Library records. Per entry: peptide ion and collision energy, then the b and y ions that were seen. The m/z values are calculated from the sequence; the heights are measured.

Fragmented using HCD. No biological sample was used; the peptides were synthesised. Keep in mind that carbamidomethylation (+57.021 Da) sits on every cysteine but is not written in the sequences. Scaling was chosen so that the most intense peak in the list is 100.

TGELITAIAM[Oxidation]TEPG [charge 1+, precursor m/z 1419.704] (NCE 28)
1. 686.37: I = 100 [b7]
2. 799.46: I = 93 [b8]
3. 870.49: I = 63 [b9]
4. 1017.53: I = 44 [b10]
5. 1247.62: I = 44 [b12]
6. 1118.58: I = 28 [b11]
7. 734.34: I = 25 [y7]
8. 514.29: I = 18 [b5]
9. 401.20: I = 16 [b4]
10. 621.25: I = 6 [y6]
11. 805.38: I = 5 [y8]
12. 906.42: I = 5 [y9]
13. 173.09: I = 4 [y2]
14. 615.33: I = 4 [b6]

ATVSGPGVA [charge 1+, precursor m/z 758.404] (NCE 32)
1. 343.20: I = 100 [y4]
2. 400.22: I = 28 [y5]
3. 487.25: I = 11 [y6]
4. 570.29: I = 10 [b7]
5. 669.36: I = 8 [b8]
6. 173.09: I = 7 [b2]
7. 189.12: I = 7 [y2]
8. 246.14: I = 4 [y3]
9. 416.21: I = 3 [b5]
10. 586.32: I = 3 [y7]

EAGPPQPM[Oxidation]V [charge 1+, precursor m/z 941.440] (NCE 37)
1. 362.17: I = 100 [y3]
2. 265.12: I = 26 [y2]
3. 684.34: I = 15 [y6]
4. 452.21: I = 10 [b5]
5. 355.16: I = 7 [b4]
6. 580.27: I = 7 [b6]
7. 258.11: I = 3 [b3]
8. 587.29: I = 3 [y5]
9. 201.09: I = 2 [b2]
10. 741.36: I = 1 [y7]

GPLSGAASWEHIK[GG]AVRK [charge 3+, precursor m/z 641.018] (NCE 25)
1. 827.44: I = 100 [y14++]
2. 783.93: I = 56 [y13++]
3. 883.99: I = 34 [y15++]
4. 155.08: I = 19 [b2]
5. 719.90: I = 18 [y11++]
6. 684.38: I = 11 [y10++]
7. 755.42: I = 11 [y12++]
8. 268.17: I = 10 [b3]
9. 355.20: I = 7 [b4]
10. 483.26: I = 3 [b6]
11. 147.11: I = 2 [y1]
12. 412.22: I = 2 [b5]
13. 715.46: I = 2 [y5]
14. 809.92: I = 2 [b15++]
15. 965.60: I = 2 [y7]
16. 473.32: I = 1 [y4]
17. 1094.64: I = 1 [y8]

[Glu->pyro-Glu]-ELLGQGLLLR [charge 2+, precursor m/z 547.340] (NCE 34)
1. 571.39: I = 100 [y5]
2. 756.47: I = 66 [y7]
3. 401.29: I = 26 [y3]
4. 338.21: I = 23 [b3]
5. 175.12: I = 18 [y1]
6. 288.20: I = 18 [y2]
7. 580.31: I = 18 [b6]
8. 699.45: I = 17 [y6]
9. 395.23: I = 10 [b4]
10. 514.37: I = 10 [y4]
11. 869.56: I = 4 [y8]
12. 523.29: I = 3 [b5]
13. 225.12: I = 2 [b2]
14. 350.23: I = 2 [y6++]
15. 693.39: I = 2 [b7]

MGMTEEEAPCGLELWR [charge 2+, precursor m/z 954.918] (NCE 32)
1. 1030.51: I = 100 [y8]
2. 1101.55: I = 34 [y9]
3. 1230.59: I = 20 [y10]
4. 1359.64: I = 18 [y11]
5. 189.07: I = 10 [b2]
6. 474.28: I = 10 [y3]
7. 1488.68: I = 10 [y12]
8. 175.12: I = 9 [y1]
9. 361.20: I = 8 [y2]
10. 603.32: I = 7 [y4]
11. 773.43: I = 7 [y6]
12. 320.11: I = 6 [b3]
13. 1589.73: I = 6 [y13]
14. 421.16: I = 5 [b4]
15. 933.46: I = 4 [y7]
16. 515.76: I = 3 [y8++]
17. 550.20: I = 3 [b5]
18. 679.24: I = 2 [b6]
19. 716.41: I = 2 [y5]
20. 808.29: I = 2 [b7]
21. 879.32: I = 2 [b8]

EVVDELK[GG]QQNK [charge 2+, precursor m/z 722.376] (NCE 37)
1. 229.12: I = 100 [b2]
2. 759.41: I = 73 [y5]
3. 1116.56: I = 60 [y8]
4. 517.27: I = 49 [y4]
5. 872.49: I = 42 [y6]
6. 261.16: I = 36 [y2]
7. 1215.63: I = 30 [y9]
8. 1001.54: I = 29 [y7]
9. 389.21: I = 23 [y3]
10. 147.11: I = 16 [y1]
11. 443.21: I = 8 [b4]
12. 572.26: I = 6 [b5]
13. 436.75: I = 4 [y6++]
14. 685.34: I = 4 [b6]
15. 328.19: I = 3 [b3]
16. 558.79: I = 2 [y8++]
17. 608.32: I = 2 [y9++]
18. 927.48: I = 2 [b7]

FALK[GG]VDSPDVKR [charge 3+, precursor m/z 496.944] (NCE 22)
1. 635.86: I = 100 [y10++]
2. 579.32: I = 40 [y9++]
3. 351.20: I = 38 [y6++]
4. 671.38: I = 35 [y11++]
5. 219.11: I = 26 [b2]
6. 458.25: I = 16 [y8++]
7. 307.68: I = 14 [y5++]
8. 614.36: I = 12 [y5]
9. 788.43: I = 11 [b6]
10. 408.71: I = 7 [y7++]
11. 574.33: I = 7 [b4]
12. 701.39: I = 7 [y6]
13. 816.42: I = 7 [y7]
14. 517.31: I = 5 [y4]
15. 915.49: I = 5 [y8]
16. 201.64: I = 4 [y3++]
17. 332.20: I = 4 [b3]
18. 673.40: I = 4 [b5]
19. 875.46: I = 4 [b7]
20. 402.28: I = 3 [y3]
21. 438.23: I = 3 [b7++]
22. 175.12: I = 2 [y1]
23. 303.21: I = 2 [y2]
24. 394.72: I = 2 [b6++]
25. 544.27: I = 2 [b9++]
26. 1087.54: I = 1 [b9]

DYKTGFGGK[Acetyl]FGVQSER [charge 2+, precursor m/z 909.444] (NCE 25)
1. 851.93: I = 100 [y15++]
2. 1411.70: I = 82 [y13]
3. 1106.56: I = 57 [y10]
4. 1310.65: I = 55 [y12]
5. 770.40: I = 54 [y14++]
6. 508.24: I = 39 [b4]
7. 822.41: I = 29 [y7]
8. 675.34: I = 26 [y6]
9. 1049.54: I = 24 [y9]
10. 1253.63: I = 24 [y11]
11. 519.25: I = 21 [y4]
12. 407.19: I = 19 [b3]
13. 712.33: I = 16 [b6]
14. 175.12: I = 14 [y1]
15. 391.19: I = 13 [y3]
16. 996.48: I = 8 [b9]
17. 565.26: I = 6 [b5]
18. 1143.55: I = 6 [b10]
19. 1299.64: I = 6 [b12]
20. 992.52: I = 5 [y8]

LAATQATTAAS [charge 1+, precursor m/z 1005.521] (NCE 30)
1. 556.31: I = 100 [b6]
2. 485.27: I = 82 [b5]
3. 357.21: I = 74 [b4]
4. 256.17: I = 62 [b3]
5. 185.13: I = 56 [b2]
6. 657.36: I = 45 [b7]
7. 758.40: I = 37 [b8]
8. 829.44: I = 35 [b9]
9. 900.48: I = 13 [b10]